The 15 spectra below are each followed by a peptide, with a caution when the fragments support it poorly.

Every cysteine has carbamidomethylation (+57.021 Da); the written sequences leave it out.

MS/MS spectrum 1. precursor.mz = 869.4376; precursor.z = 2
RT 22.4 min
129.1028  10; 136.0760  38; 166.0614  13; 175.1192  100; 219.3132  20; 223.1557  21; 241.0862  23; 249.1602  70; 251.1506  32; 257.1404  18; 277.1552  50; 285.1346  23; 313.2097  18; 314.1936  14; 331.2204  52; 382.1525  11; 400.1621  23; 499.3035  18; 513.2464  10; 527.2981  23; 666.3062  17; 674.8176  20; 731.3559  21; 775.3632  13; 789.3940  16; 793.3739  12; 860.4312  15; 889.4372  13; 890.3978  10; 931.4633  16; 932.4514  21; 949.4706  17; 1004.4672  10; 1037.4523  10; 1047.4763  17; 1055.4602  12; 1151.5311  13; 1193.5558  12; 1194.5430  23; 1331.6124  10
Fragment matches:
* 175.1192 = y1 +R
* 331.2204 = y2 +R
* 949.4706 = y8
* 674.8176 = y11^2 +HFD
* 731.3559 = y12^2 +I
* 277.1552 = b2 +YI
* 527.2981 = b4 +IH
* 789.3940 = b6 +FD
* 313.2097 = y2-H2O
* 314.1936 = y2-NH3
* 931.4633 = y8-H2O
* 932.4514 = y8-NH3
* 1047.4763 = y9-NH3
* 1193.5558 = y10-H2O
* 1194.5430 = y10-NH3
* 666.3062 = y11-NH3^2
* 249.1602 = a2
* 499.3035 = a4
* 860.4312 = prec-H2O^2
* 223.1557 = int. IH-CO
* 251.1506 = int. IH
* 257.1404 = int. HF-CO
* 285.1346 = int. HF
* 400.1621 = int. HFD
* 513.2464 = int. IHFD
* 136.0760 = imm. Y
Peptide call: YIIHFDSISSEDRR (90%)
Error: +7.2 ppm | Measured neutral mass: 1736.861 Da

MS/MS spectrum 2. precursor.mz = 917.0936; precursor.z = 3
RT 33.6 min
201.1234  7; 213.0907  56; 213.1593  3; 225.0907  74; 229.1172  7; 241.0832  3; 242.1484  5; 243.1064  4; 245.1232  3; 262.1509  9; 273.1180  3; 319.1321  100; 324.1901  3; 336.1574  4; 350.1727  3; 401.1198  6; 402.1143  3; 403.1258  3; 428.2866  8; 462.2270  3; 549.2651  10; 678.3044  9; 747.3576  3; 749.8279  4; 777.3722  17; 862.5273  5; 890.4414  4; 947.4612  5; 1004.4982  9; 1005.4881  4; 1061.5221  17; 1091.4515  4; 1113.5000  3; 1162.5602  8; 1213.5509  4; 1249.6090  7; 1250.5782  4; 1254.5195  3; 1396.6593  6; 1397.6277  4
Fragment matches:
* 262.1509 = y2 +SR
* 462.2270 = y4 +AE
* 549.2651 = y5 +S
* 678.3044 = y6 +E
* 777.3722 = y7 +V
* 890.4414 = y8 +I
* 947.4612 = y9 +G
* 1004.4982 = y10 +G
* 1061.5221 = y11 +G
* 1162.5602 = y12 +T
* 1249.6090 = y13 +S
* 1396.6593 = y14 +F
* 229.1172 = b2 +EV
* 747.3576 = b6
* 1091.4515 = b10
* 1254.5195 = b11 +Y
* 245.1232 = y2-NH3
* 324.1901 = b3-H2O
* 201.1234 = a2
* 273.1180 = int. TGGG
Peptide call: EVIQNYGDDGYVFSTGGGIVESAESR (99%)
Error: +2.7 ppm | Measured neutral mass: 2748.259 Da

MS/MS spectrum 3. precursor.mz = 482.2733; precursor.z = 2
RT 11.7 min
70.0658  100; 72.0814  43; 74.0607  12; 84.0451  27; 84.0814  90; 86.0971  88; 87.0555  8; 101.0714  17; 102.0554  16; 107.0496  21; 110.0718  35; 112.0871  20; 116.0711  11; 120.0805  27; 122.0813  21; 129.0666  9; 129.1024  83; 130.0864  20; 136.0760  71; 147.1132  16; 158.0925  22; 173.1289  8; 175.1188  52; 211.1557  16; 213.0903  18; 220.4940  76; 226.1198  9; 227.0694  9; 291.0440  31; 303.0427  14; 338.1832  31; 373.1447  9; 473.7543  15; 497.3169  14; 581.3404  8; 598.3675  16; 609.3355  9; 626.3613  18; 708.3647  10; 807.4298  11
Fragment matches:
* 175.1188 = y1 +R
* 338.1832 = y2 +Y
* 708.3647 = y5 +LQE
* 807.4298 = y6 +V
* 497.3169 = b4
* 626.3613 = b5 +E
* 158.0925 = y1-NH3
* 609.3355 = b5-NH3
* 598.3675 = a5
* 473.7543 = prec-NH3^2
* 72.0814 = imm. V
* 84.0451 = imm. E-H2O
* 86.0971 = imm. L/I
* 101.0714 = imm. Q
* 102.0554 = imm. E
* 112.0871 = imm. R-NH3
* 136.0760 = imm. Y
Peptide call: RVLQEYR (99%)
Error: +2.4 ppm | Measured neutral mass: 962.532 Da

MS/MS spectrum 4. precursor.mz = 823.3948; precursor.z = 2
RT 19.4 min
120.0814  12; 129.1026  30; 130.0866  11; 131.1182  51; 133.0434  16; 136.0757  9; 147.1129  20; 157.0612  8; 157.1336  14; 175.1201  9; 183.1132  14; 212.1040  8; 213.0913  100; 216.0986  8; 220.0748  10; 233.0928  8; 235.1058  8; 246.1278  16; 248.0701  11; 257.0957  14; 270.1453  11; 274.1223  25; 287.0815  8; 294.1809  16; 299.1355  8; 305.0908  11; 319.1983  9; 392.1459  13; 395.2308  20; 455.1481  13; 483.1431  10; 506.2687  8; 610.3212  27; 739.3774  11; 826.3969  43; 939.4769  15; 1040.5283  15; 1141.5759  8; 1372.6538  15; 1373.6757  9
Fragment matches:
* 147.1129 = y1 +K
* 294.1809 = y2 +F
* 395.2308 = y3 +T
* 610.3212 = y5 +SQ
* 826.3969 = y7 +SE
* 939.4769 = y8 +I
* 1040.5283 = y9 +T
* 1141.5759 = y10 +T
* 1372.6538 = y13 +SGS
* 274.1223 = b2 +IC
* 129.1026 = y1-H2O
* 130.0866 = y1-NH3
* 246.1278 = a2
* 287.0815 = int. CSG-H2O
* 305.0908 = int. CSG
* 120.0814 = imm. F
* 133.0434 = imm. C(cam)
Peptide call: ICSGSTTISESQTFK (99%)
Error: +5.2 ppm | Measured neutral mass: 1644.775 Da

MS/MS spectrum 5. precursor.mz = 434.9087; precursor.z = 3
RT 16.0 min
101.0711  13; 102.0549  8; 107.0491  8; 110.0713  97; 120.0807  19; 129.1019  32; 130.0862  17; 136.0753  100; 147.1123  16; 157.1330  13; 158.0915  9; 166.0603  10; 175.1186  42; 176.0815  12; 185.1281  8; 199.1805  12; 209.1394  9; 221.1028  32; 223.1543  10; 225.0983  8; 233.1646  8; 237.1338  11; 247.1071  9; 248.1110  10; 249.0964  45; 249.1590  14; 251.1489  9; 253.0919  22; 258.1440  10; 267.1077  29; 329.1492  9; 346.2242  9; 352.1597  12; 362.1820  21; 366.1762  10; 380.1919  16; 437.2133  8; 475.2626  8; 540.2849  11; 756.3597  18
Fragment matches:
* 147.1123 = y1 +K
* 267.1077 = b2 +EH
* 380.1919 = b3 +L
* 129.1019 = y1-H2O
* 130.0862 = y1-NH3
* 258.1440 = y2-NH3
* 249.0964 = b2-H2O
* 362.1820 = b3-H2O
* 475.2626 = b4-H2O
* 102.0549 = a1
* 352.1597 = int. DHV
* 366.1762 = int. IDH
* 437.2133 = int. AIDH
* 101.0711 = imm. Q
* 110.0713 = imm. H
Peptide call: EHLLAIDHVQK (90%)
Error: -3.8 ppm | Measured neutral mass: 1301.704 Da

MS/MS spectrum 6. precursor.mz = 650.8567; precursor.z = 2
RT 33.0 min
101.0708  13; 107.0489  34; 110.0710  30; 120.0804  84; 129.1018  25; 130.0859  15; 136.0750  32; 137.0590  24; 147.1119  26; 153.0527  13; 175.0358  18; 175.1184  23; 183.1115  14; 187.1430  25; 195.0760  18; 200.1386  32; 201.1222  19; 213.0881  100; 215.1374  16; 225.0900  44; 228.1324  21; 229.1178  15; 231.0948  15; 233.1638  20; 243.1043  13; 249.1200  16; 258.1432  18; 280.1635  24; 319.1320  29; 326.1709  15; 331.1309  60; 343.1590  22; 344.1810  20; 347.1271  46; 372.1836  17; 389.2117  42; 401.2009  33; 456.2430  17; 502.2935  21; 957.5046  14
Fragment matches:
* 147.1119 = y1 +K
* 389.2117 = y3 +NQ
* 502.2935 = y4 +L
* 231.0948 = b2 +[Acetyl]-ST
* 344.1810 = b3 +I
* 401.2009 = b4 +G
* 129.1018 = y1-H2O
* 130.0859 = y1-NH3
* 258.1432 = y2-NH3
* 372.1836 = y3-NH3
* 213.0881 = b2-H2O
* 326.1709 = b3-H2O
* 228.1324 = int. GAV
* 343.1590 = int. GAVD
* 456.2430 = int. DILN
* 101.0708 = imm. Q
Peptide call: [Acetyl]-STIGAVDILNQK (99%)
Error: -3.5 ppm | Measured neutral mass: 1299.699 Da

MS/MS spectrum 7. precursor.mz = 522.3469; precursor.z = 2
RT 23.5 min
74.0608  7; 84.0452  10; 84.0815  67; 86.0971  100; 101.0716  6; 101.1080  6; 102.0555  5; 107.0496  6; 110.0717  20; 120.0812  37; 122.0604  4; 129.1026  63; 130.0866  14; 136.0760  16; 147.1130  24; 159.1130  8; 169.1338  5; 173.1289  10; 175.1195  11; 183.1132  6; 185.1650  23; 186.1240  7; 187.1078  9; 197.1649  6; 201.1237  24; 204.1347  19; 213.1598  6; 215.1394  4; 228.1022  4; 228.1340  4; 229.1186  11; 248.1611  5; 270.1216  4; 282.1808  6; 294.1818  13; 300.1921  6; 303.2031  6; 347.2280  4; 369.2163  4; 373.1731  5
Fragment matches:
* 147.1130 = y1 +K
* 204.1347 = y2 +G
* 303.2031 = y3 +V
* 129.1026 = y1-H2O
* 130.0866 = y1-NH3
* 186.1240 = y2-H2O
* 187.1078 = y2-NH3
* 101.1080 = a1
* 282.1808 = int. SIV-H2O
* 300.1921 = int. SIV
* 84.0815 = imm. K-NH3
* 86.0971 = imm. L/I
Peptide call: KLSIVSLVGK (90%)
Error: +4.0 ppm | Measured neutral mass: 1042.679 Da

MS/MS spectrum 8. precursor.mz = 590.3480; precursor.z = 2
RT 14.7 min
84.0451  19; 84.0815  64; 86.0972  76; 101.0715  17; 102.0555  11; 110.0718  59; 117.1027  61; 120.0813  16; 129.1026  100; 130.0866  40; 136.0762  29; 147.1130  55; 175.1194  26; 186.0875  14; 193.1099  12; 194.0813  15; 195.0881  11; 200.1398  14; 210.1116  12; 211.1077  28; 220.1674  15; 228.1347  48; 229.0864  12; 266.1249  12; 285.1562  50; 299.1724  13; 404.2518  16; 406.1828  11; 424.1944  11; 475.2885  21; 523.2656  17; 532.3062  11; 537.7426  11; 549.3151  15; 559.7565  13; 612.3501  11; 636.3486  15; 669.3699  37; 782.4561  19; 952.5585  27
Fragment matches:
* 147.1130 = y1 +K
* 404.2518 = y4 +SAV
* 475.2885 = y5 +A
* 612.3501 = y6 +H
* 669.3699 = y7 +G
* 782.4561 = y8 +I
* 952.5585 = y10 +GL
* 228.1347 = b2 +VQ
* 285.1562 = b3 +G
* 129.1026 = y1-H2O
* 130.0866 = y1-NH3
* 211.1077 = b2-NH3
* 200.1398 = a2
* 186.0875 = int. QG
* 195.0881 = int. GH
* 266.1249 = int. GHA
* 299.1724 = int. QGL
* 84.0451 = imm. Q-NH3
* 84.0815 = imm. K-NH3
* 86.0972 = imm. L/I
* 101.0715 = imm. Q
* 110.0718 = imm. H
Peptide call: VQGLIGHASAVK (99%)
Error: +3.6 ppm | Measured neutral mass: 1178.681 Da

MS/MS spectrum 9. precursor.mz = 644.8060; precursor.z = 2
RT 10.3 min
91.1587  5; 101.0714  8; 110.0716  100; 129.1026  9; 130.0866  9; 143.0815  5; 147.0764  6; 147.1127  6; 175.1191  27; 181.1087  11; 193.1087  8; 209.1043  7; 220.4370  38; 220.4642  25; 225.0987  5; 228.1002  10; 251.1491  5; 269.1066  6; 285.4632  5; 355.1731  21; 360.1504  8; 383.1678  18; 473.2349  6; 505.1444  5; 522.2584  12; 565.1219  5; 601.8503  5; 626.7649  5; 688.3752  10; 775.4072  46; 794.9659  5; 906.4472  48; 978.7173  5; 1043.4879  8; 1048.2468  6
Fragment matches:
* 175.1191 = y1 +R
* 688.3752 = y6
* 775.4072 = y7 +S
* 906.4472 = y8 +M
* 522.2584 = y9^2 +H
* 383.1678 = b4
* 228.1002 = b3-H2O
* 147.0764 = a2
* 355.1731 = a4
* 181.1087 = int. AH-CO
* 209.1043 = int. AH
* 269.1066 = int. HM
* 360.1504 = int. SSNA
* 101.0714 = imm. Q
* 110.0716 = imm. H
Peptide call: SSAHMSSNAIQR (90%)
Error: -1.2 ppm | Measured neutral mass: 1287.597 Da

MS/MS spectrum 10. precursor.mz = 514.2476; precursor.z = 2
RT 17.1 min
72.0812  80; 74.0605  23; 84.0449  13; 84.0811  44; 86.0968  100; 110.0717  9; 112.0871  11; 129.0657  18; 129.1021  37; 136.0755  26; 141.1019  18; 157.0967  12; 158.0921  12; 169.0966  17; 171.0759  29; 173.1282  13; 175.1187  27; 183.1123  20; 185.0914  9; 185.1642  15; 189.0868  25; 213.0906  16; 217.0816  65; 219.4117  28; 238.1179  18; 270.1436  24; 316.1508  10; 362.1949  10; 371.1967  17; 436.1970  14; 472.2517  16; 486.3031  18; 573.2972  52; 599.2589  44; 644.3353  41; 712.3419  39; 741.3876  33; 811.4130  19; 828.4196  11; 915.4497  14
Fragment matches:
* 175.1187 = y1 +R
* 436.1970 = y3 +CT
* 599.2589 = y4 +Y
* 712.3419 = y5 +L
* 811.4130 = y6 +V
* 217.0816 = b2 +TD
* 316.1508 = b3 +V
* 158.0921 = y1-NH3
* 74.0605 = a1
* 189.0868 = a2
* 72.0812 = imm. V
* 86.0968 = imm. L/I
* 112.0871 = imm. R-NH3
* 136.0755 = imm. Y
Peptide call: TDVLYCTR (99%)
Error: +0.2 ppm | Measured neutral mass: 1026.481 Da

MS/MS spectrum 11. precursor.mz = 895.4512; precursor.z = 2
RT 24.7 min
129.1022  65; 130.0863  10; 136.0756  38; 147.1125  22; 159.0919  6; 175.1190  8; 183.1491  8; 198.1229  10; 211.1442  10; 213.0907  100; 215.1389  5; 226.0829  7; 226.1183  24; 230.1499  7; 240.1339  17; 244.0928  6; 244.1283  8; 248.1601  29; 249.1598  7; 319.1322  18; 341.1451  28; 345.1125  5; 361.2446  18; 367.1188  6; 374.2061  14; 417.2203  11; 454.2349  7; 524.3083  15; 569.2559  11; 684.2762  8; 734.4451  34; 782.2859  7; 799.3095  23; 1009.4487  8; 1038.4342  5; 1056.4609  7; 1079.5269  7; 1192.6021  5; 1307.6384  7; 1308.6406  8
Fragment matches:
* 147.1125 = y1 +K
* 248.1601 = y2 +T
* 361.2446 = y3 +L
* 524.3083 = y4 +Y
* 734.4451 = y6 +PL
* 1079.5269 = y9 +DDD
* 1192.6021 = y10 +L
* 1307.6384 = y11 +D
* 129.1022 = y1-H2O
* 130.0863 = y1-NH3
* 240.1339 = b2-H2O
* 1038.4342 = b9-H2O
* 230.1499 = a2
* 341.1451 = int. PQD
* 374.2061 = int. PLY
* 569.2559 = int. PQDLD
* 136.0756 = imm. Y
* 1308.6406 = y11 isotope
Peptide call: EKPQDLDDDPLYLTK (99%)
Error: +5.4 ppm | Measured neutral mass: 1788.888 Da

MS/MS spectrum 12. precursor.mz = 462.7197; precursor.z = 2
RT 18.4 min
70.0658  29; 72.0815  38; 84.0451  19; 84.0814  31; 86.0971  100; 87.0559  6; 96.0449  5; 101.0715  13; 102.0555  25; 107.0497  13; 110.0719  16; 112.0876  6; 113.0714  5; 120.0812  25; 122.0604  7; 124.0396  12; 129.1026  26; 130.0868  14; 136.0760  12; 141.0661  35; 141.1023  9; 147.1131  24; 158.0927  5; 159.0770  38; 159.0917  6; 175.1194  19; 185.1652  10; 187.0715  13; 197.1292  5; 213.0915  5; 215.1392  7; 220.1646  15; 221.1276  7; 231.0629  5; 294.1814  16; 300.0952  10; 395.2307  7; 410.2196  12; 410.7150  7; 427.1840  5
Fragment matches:
* 147.1131 = y1 +K
* 294.1814 = y2 +F
* 395.2307 = y3 +T
* 187.0715 = b2 +GE
* 129.1026 = y1-H2O
* 130.0868 = y1-NH3
* 159.0770 = a2
* 84.0451 = imm. E-H2O
* 84.0814 = imm. K-NH3
* 86.0971 = imm. L/I
* 102.0555 = imm. E
* 120.0812 = imm. F
Peptide call: GEDDLTFK (98%)
Error: +1.3 ppm | Measured neutral mass: 923.425 Da

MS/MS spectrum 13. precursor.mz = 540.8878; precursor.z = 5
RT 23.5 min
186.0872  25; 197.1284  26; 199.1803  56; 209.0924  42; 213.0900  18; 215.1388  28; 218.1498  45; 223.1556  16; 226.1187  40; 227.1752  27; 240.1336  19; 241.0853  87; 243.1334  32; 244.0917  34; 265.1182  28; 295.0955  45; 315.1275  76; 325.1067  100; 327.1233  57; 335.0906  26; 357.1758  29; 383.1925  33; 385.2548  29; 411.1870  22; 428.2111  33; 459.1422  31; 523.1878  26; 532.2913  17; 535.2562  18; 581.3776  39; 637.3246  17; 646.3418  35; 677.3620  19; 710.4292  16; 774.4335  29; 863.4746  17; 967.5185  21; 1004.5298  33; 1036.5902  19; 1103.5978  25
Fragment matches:
* 218.1498 = y2 +AK
* 646.3418 = y6
* 774.4335 = y7 +K
* 1004.5298 = y9 +TE
* 1103.5978 = y10 +V
Peptide call: INKYESSPSHIELVVTEKEEAVAK (60%); else something unlisted (40%)
Measured neutral mass: 2699.403 Da

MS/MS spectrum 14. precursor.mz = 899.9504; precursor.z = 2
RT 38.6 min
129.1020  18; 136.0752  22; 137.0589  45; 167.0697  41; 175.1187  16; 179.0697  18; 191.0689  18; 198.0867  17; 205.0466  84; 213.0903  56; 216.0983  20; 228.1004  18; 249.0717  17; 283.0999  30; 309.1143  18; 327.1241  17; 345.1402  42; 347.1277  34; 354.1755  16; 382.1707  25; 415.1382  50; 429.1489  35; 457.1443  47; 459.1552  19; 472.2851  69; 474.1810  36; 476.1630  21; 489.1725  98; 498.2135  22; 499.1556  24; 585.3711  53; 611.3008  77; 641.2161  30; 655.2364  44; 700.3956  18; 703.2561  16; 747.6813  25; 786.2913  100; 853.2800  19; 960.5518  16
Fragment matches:
* 175.1187 = y1 +R
* 472.2851 = y4 +PVT
* 585.3711 = y5 +I
* 700.3956 = y6 +D
* 960.5518 = y8 +FI
* 345.1402 = b3 +[Acetyl]-SSQ
* 474.1810 = b4 +E
* 327.1241 = b3-H2O
* 136.0752 = imm. Y
Peptide call: [Acetyl]-SSQEYTTFIDIPVTR (99%)
Error: +4.3 ppm | Measured neutral mass: 1797.886 Da

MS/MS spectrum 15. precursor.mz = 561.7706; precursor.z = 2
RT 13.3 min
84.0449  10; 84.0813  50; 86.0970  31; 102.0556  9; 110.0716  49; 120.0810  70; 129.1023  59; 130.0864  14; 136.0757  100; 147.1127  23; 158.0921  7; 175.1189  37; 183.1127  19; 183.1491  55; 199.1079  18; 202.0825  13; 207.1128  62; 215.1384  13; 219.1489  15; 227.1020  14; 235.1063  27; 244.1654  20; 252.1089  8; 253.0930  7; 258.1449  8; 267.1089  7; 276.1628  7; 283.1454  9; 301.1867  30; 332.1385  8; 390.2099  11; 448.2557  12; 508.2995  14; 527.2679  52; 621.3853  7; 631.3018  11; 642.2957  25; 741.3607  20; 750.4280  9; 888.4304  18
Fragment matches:
* 175.1189 = y1 +R
* 276.1628 = y2 +T
* 390.2099 = y3 +N
* 527.2679 = y4 +H
* 642.2957 = y5 +D
* 741.3607 = y6 +V
* 888.4304 = y7 +F
* 235.1063 = b2 +AY
* 158.0921 = y1-NH3
* 207.1128 = a2
* 252.1089 = int. HN
* 253.0930 = int. DH
* 110.0716 = imm. H
* 120.0810 = imm. F
* 136.0757 = imm. Y
Peptide call: AYFVDHNTR (99%)
Error: +1.1 ppm | Measured neutral mass: 1121.527 Da

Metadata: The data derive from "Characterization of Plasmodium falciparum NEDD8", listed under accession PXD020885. The sample is from Saccharomyces cerevisiae. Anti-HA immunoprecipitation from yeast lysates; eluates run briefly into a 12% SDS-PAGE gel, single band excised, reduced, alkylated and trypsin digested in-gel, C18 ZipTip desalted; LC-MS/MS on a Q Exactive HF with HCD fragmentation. Sample details: strain: BY4741; material: anti-HA immunoprecipitate of cell lysate; genotype: rub1 deletion expressing HA-tagged P. falciparum NEDD8; treatment: anti-HA immunoprecipitation; medium: YPD; extract: in-gel tryptic digest. The proteins underwent trypsin digestion. Which instrument and fragmentation? Q Exactive HF and HCD.